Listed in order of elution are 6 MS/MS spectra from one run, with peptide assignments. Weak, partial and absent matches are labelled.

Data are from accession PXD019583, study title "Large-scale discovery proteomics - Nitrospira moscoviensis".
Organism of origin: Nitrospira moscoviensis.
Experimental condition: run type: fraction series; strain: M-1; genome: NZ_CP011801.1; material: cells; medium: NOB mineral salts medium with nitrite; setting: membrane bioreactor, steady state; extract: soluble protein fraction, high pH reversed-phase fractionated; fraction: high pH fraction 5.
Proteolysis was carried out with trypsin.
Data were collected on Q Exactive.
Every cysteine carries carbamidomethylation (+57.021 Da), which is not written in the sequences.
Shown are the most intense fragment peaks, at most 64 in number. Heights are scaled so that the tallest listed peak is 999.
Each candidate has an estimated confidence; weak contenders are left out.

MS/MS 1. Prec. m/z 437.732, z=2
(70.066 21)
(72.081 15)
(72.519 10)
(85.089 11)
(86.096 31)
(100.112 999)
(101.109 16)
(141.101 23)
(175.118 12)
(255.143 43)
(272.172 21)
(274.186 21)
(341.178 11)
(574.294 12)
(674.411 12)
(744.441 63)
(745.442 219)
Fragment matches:
mz,ion
70.066,imm. P
86.096,imm. L/I
175.118,y1
255.143,y2-NH3
272.172,y2
ID: SLSDLSPR
Confidence: low
Competing matches: -

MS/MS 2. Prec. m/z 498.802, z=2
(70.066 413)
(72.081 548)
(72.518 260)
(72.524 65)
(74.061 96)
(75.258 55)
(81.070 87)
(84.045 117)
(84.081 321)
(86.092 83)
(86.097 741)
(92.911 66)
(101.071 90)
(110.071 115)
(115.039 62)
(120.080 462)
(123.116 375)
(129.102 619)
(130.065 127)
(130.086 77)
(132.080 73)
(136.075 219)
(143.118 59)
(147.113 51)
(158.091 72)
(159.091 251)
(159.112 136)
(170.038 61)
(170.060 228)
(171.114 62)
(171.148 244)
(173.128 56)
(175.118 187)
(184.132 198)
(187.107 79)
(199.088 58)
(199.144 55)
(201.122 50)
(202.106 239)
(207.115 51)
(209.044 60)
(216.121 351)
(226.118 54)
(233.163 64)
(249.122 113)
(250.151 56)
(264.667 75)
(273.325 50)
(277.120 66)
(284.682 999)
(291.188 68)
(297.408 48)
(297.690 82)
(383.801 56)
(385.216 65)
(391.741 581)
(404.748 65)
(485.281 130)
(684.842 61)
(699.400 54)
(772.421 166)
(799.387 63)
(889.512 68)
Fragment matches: none
ID: no reliable match

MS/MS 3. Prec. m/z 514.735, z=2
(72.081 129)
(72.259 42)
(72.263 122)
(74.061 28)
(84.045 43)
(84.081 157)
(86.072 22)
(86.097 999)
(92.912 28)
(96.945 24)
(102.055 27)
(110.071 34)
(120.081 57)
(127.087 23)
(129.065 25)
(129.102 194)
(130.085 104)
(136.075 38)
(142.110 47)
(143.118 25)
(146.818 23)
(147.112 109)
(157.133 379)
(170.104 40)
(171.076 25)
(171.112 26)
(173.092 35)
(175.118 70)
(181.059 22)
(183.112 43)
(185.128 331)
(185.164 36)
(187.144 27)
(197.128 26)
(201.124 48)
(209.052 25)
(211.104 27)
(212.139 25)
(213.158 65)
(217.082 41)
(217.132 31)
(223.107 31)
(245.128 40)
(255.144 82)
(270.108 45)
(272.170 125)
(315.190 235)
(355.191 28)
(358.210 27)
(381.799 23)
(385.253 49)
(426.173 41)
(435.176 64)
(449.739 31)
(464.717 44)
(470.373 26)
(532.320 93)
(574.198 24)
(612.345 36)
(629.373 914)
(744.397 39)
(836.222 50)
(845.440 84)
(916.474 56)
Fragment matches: none
ID: unknown

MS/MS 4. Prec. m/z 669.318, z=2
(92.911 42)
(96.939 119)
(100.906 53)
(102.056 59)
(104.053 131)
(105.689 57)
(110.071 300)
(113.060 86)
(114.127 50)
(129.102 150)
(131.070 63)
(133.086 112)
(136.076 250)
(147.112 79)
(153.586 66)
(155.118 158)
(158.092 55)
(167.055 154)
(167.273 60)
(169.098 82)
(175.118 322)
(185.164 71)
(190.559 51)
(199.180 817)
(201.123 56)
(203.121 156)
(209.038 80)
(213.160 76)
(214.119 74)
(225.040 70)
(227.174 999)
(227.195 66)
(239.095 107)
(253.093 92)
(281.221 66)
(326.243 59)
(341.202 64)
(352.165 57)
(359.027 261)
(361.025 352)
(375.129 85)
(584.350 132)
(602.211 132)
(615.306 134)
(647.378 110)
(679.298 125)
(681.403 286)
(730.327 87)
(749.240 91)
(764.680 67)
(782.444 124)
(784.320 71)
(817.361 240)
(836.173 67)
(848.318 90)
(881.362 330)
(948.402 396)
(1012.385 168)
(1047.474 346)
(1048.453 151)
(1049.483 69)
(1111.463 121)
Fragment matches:
mz,ion
102.056,imm. E
104.053,imm. M
158.092,y1-NH3
175.118,y1
199.180,a2
227.174,b2
326.243,b3
615.306,y5-CH4SO
679.298,y5
730.327,y6-CH4SO
817.361,y7-CH4SO
881.362,y7
948.402,y8-CH4SO
1047.474,y9-CH4SO
1111.463,y9
ID: LLVMSDLEM[+15.9949]DR
Confidence: low
Competing matches: -

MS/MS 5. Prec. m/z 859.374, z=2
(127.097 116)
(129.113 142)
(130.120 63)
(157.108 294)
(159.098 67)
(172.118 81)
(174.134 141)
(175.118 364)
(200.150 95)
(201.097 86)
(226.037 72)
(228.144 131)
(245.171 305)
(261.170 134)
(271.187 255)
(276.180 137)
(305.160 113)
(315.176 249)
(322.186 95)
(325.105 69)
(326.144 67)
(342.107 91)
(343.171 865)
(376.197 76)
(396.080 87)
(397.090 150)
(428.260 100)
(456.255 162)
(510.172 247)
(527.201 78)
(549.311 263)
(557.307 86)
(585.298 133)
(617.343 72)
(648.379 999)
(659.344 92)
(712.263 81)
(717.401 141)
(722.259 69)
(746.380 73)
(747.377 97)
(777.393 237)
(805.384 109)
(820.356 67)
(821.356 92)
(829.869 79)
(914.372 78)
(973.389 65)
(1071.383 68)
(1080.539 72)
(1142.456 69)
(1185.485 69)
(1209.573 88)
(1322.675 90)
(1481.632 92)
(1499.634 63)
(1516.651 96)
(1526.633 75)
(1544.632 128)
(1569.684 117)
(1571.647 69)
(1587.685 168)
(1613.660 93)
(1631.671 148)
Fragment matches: none
ID: unidentified

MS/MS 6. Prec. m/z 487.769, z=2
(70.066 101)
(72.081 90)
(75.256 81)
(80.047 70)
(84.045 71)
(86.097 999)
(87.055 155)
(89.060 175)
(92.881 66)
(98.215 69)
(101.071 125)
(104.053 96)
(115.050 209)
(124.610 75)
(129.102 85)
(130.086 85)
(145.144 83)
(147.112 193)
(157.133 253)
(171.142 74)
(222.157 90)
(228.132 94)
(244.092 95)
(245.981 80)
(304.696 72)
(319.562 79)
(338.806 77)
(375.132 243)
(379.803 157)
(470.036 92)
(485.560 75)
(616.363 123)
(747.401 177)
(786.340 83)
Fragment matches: none
ID: none found